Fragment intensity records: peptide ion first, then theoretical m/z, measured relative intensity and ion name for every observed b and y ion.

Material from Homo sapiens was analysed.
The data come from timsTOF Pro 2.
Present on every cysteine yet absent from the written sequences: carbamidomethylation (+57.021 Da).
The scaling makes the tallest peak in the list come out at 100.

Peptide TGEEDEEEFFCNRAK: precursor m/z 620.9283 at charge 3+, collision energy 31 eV
- 288.119; I=63 [b3+]
- 471.734; I=100 [y7++]
- 488.294; I=53 [y4+]
- 648.325; I=94 [y5+]
- 661.231; I=95 [b6+]
- 722.812; I=77 [y11++]
- 787.333; I=30 [y12++]
- 790.274; I=42 [b7+]
- 795.393; I=27 [y6+]
- 851.854; I=92 [y13++]
- 880.365; I=54 [y14++]
- 942.461; I=55 [y7+]
- 1071.504; I=54 [y8+]

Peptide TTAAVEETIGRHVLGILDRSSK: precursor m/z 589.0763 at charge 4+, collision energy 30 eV
- 345.177; I=75 [b4+]
- 353.198; I=39 [y6++]
- 494.793; I=56 [y9++]
- 592.305; I=100 [y5+]
- 683.360; I=95 [b13++]
- 705.389; I=54 [y6+]
- 719.418; I=92 [y13++]
- 775.960; I=73 [y14++]
- 826.484; I=69 [y15++]
- 875.495; I=47 [y8+]
- 891.005; I=22 [y16++]
- 916.462; I=95 [b9+]
- 955.526; I=41 [y17++]
- 988.579; I=68 [y9+]
- 1005.061; I=58 [y18++]
- 1040.579; I=61 [y19++]

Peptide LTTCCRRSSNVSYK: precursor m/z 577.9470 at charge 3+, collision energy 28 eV
- 310.176; I=35 [y2+]
- 397.208; I=32 [y3+]
- 618.782; I=42 [b10++]
- 668.316; I=30 [b11++]
- 711.832; I=100 [b12++]
- 759.351; I=38 [y12++]
- 793.364; I=28 [b13++]

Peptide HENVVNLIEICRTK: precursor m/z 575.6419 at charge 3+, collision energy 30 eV
- 248.160; I=27 [y2+]
- 267.109; I=23 [b2+]
- 339.192; I=28 [y5++]
- 347.169; I=30 [b6++]
- 381.152; I=30 [b3+]
- 403.711; I=56 [b7++]
- 403.713; I=46 [y6++]
- 404.262; I=25 [y3+]
- 460.253; I=27 [b8++]
- 460.255; I=24 [y7++]
- 480.220; I=16 [b4+]
- 516.797; I=25 [y8++]
- 524.775; I=27 [b9++]
- 564.292; I=17 [y4+]
- 579.289; I=27 [b5+]
- 677.376; I=54 [y5+]
- 693.331; I=37 [b6+]
- 729.909; I=57 [y12++]
- 794.430; I=29 [y13++]
- 806.416; I=100 [b7+]
- 806.419; I=58 [y6+]
- 919.500; I=66 [b8+]
- 919.503; I=54 [y7+]
- 1032.587; I=27 [y8+]
- 1048.542; I=22 [b9+]
- 1146.630; I=15 [y9+]
- 1245.698; I=21 [y10+]

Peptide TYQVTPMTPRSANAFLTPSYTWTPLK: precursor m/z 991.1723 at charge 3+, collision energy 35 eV
- 393.177; I=99 [b3+]
- 492.245; I=86 [b4+]
- 593.293; I=61 [b5+]
- 898.965; I=72 [y16++]
- 1193.620; I=100 [y10+]
- 1240.636; I=76 [y22++]
- 1290.170; I=62 [y23++]

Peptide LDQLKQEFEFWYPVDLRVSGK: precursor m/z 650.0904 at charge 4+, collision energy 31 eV
- 330.214; I=75 [y6++]
- 357.177; I=58 [b3+]
- 485.788; I=94 [y9++]
- 501.766; I=52 [b8++]
- 566.288; I=67 [b9++]
- 567.319; I=85 [y10++]
- 639.822; I=41 [b10++]
- 659.420; I=57 [y6+]
- 660.359; I=65 [y11++]
- 733.893; I=100 [y12++]
- 774.447; I=51 [y7+]
- 798.414; I=57 [y13++]
- 855.457; I=35 [b7+]
- 871.949; I=67 [y14++]
- 873.515; I=49 [y8+]
- 970.568; I=52 [y9+]
- 1002.525; I=42 [b8+]
- 1131.568; I=43 [b9+]
- 1133.631; I=36 [y10+]
- 1278.636; I=33 [b10+]
- 1464.716; I=24 [b11+]

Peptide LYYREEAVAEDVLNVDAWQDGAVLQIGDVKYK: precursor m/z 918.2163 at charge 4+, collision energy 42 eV
- 438.271; I=56 [y3+]
- 440.218; I=79 [b3+]
- 463.224; I=7 [b7++]
- 512.759; I=75 [b8++]
- 537.340; I=85 [y4+]
- 548.277; I=86 [b9++]
- 581.845; I=77 [y10++]
- 612.798; I=71 [b10++]
- 670.312; I=54 [b11++]
- 709.388; I=38 [y6+]
- 719.846; I=62 [b12++]
- 776.388; I=46 [b13++]
- 822.472; I=29 [y7+]
- 833.410; I=69 [b14++]
- 854.404; I=84 [b6+]
- 860.457; I=53 [y15++]
- 882.944; I=38 [b15++]
- 895.975; I=54 [y16++]
- 925.441; I=67 [b7+]
- 950.531; I=45 [y8+]
- 953.489; I=95 [y17++]
- 1003.023; I=37 [y18++]
- 1024.510; I=52 [b8+]
- 1060.045; I=100 [y19++]
- 1063.615; I=35 [y9+]
- 1095.547; I=52 [b9+]
- 1116.587; I=38 [y20++]
- 1162.683; I=48 [y10+]
- 1223.634; I=18 [y22++]
- 1224.589; I=18 [b10+]
- 1254.588; I=44 [b22++]
- 1290.742; I=34 [y12+]
- 1339.616; I=52 [b11+]
- 1405.769; I=14 [y13+]
- 1438.685; I=13 [b12+]

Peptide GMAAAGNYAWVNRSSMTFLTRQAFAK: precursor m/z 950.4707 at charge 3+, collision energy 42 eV
- 260.106; I=69 [b3+]
- 365.218; I=53 [y3+]
- 402.181; I=99 [b5+]
- 720.415; I=79 [y6+]
- 736.308; I=60 [b8+]
- 807.345; I=100 [b9+]
- 928.994; I=73 [y16++]
- 993.425; I=49 [b10+]
- 1022.033; I=76 [y17++]
- 1057.552; I=73 [y18++]
- 1139.083; I=66 [y19++]
- 1182.663; I=26 [y10+]
- 1196.105; I=72 [y20++]
- 1224.616; I=63 [y21++]
- 1260.134; I=89 [y22++]
- 1295.653; I=76 [y23++]
- 1316.631; I=70 [b24++]
- 1331.171; I=50 [y24++]
- 1449.669; I=52 [b14+]

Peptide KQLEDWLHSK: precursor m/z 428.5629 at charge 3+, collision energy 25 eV
- 234.145; I=76 [y2+]
- 242.648; I=76 [y4++]
- 370.245; I=44 [b3+]
- 371.204; I=51 [y3+]
- 393.201; I=99 [y6++]
- 484.288; I=55 [y4+]
- 514.264; I=58 [y8++]
- 569.288; I=74 [b9++]
- 578.293; I=90 [y9++]
- 614.314; I=88 [b5+]
- 670.367; I=32 [y5+]
- 785.394; I=38 [y6+]
- 800.394; I=100 [b6+]
- 913.478; I=38 [b7+]
- 914.437; I=33 [y7+]
- 1027.521; I=49 [y8+]